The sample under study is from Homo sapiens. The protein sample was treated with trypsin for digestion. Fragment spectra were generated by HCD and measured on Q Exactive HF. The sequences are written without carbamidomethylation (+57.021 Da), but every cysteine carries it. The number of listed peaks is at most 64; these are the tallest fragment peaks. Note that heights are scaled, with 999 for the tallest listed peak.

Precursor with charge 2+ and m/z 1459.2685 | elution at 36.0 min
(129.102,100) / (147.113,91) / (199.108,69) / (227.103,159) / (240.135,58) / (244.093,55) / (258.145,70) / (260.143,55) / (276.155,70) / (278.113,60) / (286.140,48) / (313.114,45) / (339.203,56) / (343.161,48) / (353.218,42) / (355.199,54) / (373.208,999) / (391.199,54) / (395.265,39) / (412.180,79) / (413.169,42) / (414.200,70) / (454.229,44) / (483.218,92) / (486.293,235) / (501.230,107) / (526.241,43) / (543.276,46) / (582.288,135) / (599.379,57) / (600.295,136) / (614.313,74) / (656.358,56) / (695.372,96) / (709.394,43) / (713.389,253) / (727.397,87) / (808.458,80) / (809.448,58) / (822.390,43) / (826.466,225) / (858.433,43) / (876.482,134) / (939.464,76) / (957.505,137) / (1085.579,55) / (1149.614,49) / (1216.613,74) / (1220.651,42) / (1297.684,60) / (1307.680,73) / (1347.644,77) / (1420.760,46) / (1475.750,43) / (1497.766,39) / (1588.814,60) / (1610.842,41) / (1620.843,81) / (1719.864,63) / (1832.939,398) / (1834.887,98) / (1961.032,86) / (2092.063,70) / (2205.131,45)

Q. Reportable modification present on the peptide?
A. None.

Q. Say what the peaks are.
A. 147.113 y1; 276.155 y2; 373.208 y3; 486.293 y4; 599.379 y5; 876.482 y7; 1149.614 y10; 1220.651 y11; 1307.680 y12; 1420.760 y13; 1620.843 y15; 1832.939 y17; 1961.032 y18; 2092.063 y19; 286.140 b3; 414.200 b4; 501.230 b5; 600.295 b6; 713.389 b7; 826.466 b8; 957.505 b9; 1297.684 b12; 1497.766 b14; 1610.842 b15; 2205.131 b21; 1216.613 b23++; 129.102 y1-H2O; 355.199 y3-H2O; 483.218 b5-H2O; 582.288 b6-H2O; 695.372 b7-H2O; 808.458 b8-H2O; 809.448 b8-NH3; 258.145 a3; 199.108 internal PE-CO; 227.103 internal PE; 244.093 internal DQ; 260.143 internal MK; 278.113 internal YN; 343.161 internal VDQ; 391.199 internal YNL; 413.169 internal PDAE

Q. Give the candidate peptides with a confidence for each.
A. AVDQSVLLMKPDAELSASSVYNLLPEK, 99%

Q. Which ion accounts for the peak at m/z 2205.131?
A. The identity of the m/z 2205.131 peak is b21: the first 21 residues (AVDQSVLLMKPDAELSASSVY), charge 1+.